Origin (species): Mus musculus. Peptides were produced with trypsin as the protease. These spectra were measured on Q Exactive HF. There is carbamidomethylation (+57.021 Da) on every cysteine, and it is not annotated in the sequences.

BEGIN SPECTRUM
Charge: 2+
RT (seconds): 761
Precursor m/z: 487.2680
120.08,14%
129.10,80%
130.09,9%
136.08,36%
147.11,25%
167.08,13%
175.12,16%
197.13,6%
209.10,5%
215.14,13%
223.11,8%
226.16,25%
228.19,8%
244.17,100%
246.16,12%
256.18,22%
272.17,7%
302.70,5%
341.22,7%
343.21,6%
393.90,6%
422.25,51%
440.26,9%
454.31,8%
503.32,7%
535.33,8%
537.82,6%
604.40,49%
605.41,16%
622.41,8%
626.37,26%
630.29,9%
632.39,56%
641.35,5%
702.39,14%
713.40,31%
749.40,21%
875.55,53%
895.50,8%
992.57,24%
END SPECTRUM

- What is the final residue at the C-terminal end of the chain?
  The residue is lysine (K).

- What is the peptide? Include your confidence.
  RVPS(+79.97)PLPK (confidence 0.98)

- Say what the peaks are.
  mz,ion
147.11,y1
244.17,y2
454.31,y4
256.18,b2
129.10,y1-H2O
130.09,y1-NH3
422.25,b4-H3PO4
632.39,b6-H3PO4

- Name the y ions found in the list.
  y1, y2 and y4.

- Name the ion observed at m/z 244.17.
  The ion y2 accounts for m/z 244.17: the last 2 residues (PK), charge 1+.

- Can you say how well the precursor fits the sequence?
  From the calculated m/z, 487.2652, an error of +5.8 ppm follows.

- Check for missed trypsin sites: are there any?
  1, C-terminal to R1.